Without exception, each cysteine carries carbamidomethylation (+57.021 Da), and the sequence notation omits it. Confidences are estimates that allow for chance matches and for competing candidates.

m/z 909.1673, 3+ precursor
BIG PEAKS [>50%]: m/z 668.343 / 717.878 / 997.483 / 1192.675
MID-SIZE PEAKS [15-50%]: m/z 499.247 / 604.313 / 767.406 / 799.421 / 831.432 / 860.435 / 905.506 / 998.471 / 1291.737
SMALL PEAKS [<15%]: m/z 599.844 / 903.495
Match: FRDAVAAEHPLQVVGAINANHALLAK
Match confidence: strong
Other possibilities: -
Modified residues: none
Molecular formula: C122H197N37O34
Theoretical neutral mass: 2724.4824 Da
Share of listed intensity explained: 87%
Bonds covered: 7 of 25
Measured neutral mass: 2724.480 Da
Residues the ladder does not order: F1-E8, P10-L11, G15-A16, I17-K26
Interpreted peaks: b12++ (668.34); b13++ (717.88); y12+ (1192.68); b9+ (997.48); y13+ (1291.74); b14++ (767.41); b11++ (604.31); b9++ (499.25); b8+ (860.44); b16++ (831.43); prec-NH3+++ (903.50)

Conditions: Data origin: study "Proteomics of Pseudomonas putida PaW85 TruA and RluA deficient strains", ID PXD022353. The sample originates from Pseudomonas putida KT2440. The sample: strain: PaW85 (KT2440 isogenic); material: whole cells; genotype: rluA deletion; medium: M9 glucose + casamino acids; time: mid-log phase. enzyme=trypsin. Instrument | LTQ Orbitrap XL.